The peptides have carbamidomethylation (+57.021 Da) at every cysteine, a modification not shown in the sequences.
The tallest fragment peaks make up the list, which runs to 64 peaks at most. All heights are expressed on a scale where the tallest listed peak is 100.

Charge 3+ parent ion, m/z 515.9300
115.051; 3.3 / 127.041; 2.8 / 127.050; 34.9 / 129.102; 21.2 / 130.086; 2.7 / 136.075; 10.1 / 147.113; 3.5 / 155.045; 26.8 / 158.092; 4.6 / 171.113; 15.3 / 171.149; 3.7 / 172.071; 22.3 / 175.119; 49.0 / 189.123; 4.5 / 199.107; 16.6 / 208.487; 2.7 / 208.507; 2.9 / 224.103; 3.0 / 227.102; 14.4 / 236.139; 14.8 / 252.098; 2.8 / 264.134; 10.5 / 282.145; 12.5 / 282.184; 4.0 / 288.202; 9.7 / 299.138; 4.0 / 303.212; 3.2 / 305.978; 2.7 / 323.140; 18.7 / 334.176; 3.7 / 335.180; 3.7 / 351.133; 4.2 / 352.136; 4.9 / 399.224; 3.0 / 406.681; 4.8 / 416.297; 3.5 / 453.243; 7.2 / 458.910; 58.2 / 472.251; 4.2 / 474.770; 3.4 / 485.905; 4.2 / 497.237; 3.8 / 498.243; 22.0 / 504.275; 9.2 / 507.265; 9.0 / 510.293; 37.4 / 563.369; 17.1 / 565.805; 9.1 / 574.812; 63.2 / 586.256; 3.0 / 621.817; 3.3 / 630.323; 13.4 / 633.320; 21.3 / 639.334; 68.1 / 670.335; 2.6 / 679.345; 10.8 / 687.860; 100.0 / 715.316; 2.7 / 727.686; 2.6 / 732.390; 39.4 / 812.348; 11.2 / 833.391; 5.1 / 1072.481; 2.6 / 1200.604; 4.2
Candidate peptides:
- GNPEEARNDFLKR (prob. 99%)
Modifications: none | Mass error: -0.9 ppm | Share of listed intensity explained: 59% | Cleavages seen: 9 of 12 | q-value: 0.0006 | Protein's organism: Homo sapiens | Observed mass: 1544.768 Da
Identified fragments:
115.051; 3.3 (?) / 127.041; 2.8 (?) / 127.050; 34.9 (?) / 129.102; 21.2 (?) / 130.086; 2.7 (?) / 136.075; 10.1 (?) / 147.113; 3.5 (?) / 155.045; 26.8 (b2-NH3+) / 158.092; 4.6 (y1-NH3+) / 171.113; 15.3 (?) / 171.149; 3.7 (?) / 172.071; 22.3 (b2+) / 175.119; 49.0 (y1+) / 189.123; 4.5 (?) / 199.107; 16.6 (internal PE-CO) / 208.487; 2.7 (?) / 208.507; 2.9 (?) / 224.103; 3.0 (?) / 227.102; 14.4 (internal PE) / 236.139; 14.8 (?) / 252.098; 2.8 (b3-NH3+) / 264.134; 10.5 (?) / 282.145; 12.5 (?) / 282.184; 4.0 (y4++) / 288.202; 9.7 (?) / 299.138; 4.0 (?) / 303.212; 3.2 (y2+) / 305.978; 2.7 (?) / 323.140; 18.7 (?) / 334.176; 3.7 (?) / 335.180; 3.7 (?) / 351.133; 4.2 (?) / 352.136; 4.9 (?) / 399.224; 3.0 (?) / 406.681; 4.8 (?) / 416.297; 3.5 (y3+) / 453.243; 7.2 (?) / 458.910; 58.2 (y11+++) / 472.251; 4.2 (?) / 474.770; 3.4 (y7++) / 485.905; 4.2 (?) / 497.237; 3.8 (?) / 498.243; 22.0 (?) / 504.275; 9.2 (?) / 507.265; 9.0 (?) / 510.293; 37.4 (y8++) / 563.369; 17.1 (y4+) / 565.805; 9.1 (y9-H2O++) / 574.812; 63.2 (y9++) / 586.256; 3.0 (?) / 621.817; 3.3 (?) / 630.323; 13.4 (y10-H2O++) / 633.320; 21.3 (?) / 639.334; 68.1 (y10++) / 670.335; 2.6 (?) / 679.345; 10.8 (y11-NH3++) / 687.860; 100.0 (y11++) / 715.316; 2.7 (?) / 727.686; 2.6 (?) / 732.390; 39.4 (?) / 812.348; 11.2 (?) / 833.391; 5.1 (?) / 1072.481; 2.6 (?) / 1200.604; 4.2 (?)

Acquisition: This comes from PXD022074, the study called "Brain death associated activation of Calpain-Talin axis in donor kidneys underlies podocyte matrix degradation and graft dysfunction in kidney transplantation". Material from Homo sapiens was analysed. Recorded for this sample: run type: fraction series; material: kidney cortex biopsy, pooled; fraction: gel slice 18. Proteins were proteolysed with trypsin. Spectra from Q Exactive HF.